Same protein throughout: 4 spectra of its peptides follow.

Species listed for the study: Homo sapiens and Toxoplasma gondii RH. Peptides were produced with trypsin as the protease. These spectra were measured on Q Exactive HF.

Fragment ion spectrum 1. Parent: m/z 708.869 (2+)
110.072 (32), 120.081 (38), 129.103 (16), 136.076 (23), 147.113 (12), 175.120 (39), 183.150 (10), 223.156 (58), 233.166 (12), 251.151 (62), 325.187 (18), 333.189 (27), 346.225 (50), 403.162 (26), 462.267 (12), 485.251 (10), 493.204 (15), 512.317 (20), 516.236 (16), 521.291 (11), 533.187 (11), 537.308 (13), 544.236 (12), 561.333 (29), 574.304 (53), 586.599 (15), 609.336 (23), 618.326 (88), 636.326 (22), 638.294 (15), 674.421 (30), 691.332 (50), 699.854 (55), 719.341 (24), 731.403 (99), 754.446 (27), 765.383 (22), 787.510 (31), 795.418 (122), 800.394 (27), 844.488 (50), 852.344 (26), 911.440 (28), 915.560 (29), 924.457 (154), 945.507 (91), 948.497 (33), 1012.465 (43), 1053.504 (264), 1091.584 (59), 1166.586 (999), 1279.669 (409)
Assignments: 175.120 y1; 462.267 y4; 609.336 y5; 795.418 y6; 924.457 y7; 1053.504 y8; 1166.586 y9; 1279.669 y10; 251.151 b2; 346.225 b3-H2O; 223.156 a2; 110.072 imm H; 120.081 imm F
Top hit: HLLEEWFSSIR
Conf.: 99%

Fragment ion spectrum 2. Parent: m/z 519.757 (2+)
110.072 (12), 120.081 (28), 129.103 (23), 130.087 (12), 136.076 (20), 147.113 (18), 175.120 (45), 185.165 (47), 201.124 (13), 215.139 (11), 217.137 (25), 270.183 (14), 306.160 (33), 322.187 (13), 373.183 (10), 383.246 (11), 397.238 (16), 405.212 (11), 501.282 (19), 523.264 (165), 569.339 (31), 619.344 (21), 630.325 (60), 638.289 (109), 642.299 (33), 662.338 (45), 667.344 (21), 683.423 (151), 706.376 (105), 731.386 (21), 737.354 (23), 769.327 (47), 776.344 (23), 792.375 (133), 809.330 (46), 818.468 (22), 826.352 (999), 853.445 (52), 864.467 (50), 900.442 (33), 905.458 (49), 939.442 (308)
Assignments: 175.120 y1; 322.187 y2; 523.264 y4; 638.289 y5; 769.327 y6; 826.352 y7; 939.442 y8; 270.183 b3; 809.330 y7-NH3; 185.165 a2; 120.081 imm F
Top hit: VLGMDSNFR
Conf.: 99%

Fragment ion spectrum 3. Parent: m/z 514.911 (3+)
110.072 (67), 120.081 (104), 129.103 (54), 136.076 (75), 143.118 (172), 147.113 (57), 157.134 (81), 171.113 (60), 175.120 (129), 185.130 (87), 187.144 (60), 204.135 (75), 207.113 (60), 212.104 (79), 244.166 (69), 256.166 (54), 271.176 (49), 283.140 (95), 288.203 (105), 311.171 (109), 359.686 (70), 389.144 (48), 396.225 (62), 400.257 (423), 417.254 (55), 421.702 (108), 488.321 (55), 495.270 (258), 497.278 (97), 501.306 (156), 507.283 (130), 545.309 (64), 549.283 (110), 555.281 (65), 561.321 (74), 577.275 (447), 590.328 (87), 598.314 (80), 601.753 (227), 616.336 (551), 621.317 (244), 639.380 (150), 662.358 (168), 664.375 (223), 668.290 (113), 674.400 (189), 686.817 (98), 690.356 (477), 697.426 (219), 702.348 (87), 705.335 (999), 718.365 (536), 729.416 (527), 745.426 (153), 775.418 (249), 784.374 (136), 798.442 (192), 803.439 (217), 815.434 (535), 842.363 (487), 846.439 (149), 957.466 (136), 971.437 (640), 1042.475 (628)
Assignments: 175.120 y1; 705.335 y5; 421.702 y6++; 971.437 y7; 601.753 y9++; 686.817 y11++; 171.113 b2; 1042.475 b10; 143.118 a2; 110.072 imm H; 120.081 imm F; 136.076 imm Y
Top hit: GIGLC(cam)AEHGFYYR
Conf.: 99%

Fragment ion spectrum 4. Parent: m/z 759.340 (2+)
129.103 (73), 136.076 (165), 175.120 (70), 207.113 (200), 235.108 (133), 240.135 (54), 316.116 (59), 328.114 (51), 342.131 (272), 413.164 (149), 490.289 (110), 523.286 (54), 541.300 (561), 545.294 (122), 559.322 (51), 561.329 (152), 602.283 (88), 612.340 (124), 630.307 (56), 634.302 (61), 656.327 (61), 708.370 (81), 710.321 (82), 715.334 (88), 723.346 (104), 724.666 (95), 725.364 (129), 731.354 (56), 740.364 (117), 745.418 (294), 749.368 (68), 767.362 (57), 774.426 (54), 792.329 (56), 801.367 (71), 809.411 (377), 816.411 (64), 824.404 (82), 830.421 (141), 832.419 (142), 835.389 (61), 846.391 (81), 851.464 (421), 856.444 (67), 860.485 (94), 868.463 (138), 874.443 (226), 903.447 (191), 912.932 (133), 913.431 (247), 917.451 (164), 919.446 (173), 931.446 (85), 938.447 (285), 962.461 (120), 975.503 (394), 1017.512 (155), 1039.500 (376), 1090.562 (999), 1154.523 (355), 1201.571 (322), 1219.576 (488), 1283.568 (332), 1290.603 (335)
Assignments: 490.289 y4; 561.329 y5; 708.370 y6; 809.411 y7; 938.447 y8; 1039.500 y9; 1154.523 y10; 1283.568 y11; 235.108 b2; 129.103 y1-H2O; 975.503 y9-CH4SO; 1219.576 y11-CH4SO; 1290.603 y12-CH4SO; 207.113 a2; 316.116 internal-AED; 136.076 imm Y
Top hit: YAEDTETM(ox)ATELK
Conf.: 99%

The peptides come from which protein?
Trehalose-6-phosphate synthase domain-containing protein (BN1205_054550, B9QHQ6, Toxoplasma gondii).

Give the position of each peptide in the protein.
YAEDTETMATELK (577-589), VLGMDSNFR (749-757), HLLEEWFSSIR (835-845), GIGLCAEHGFYYR (846-858).

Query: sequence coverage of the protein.
Of the 1222 residues in the protein, the peptides cover 46, or 4%.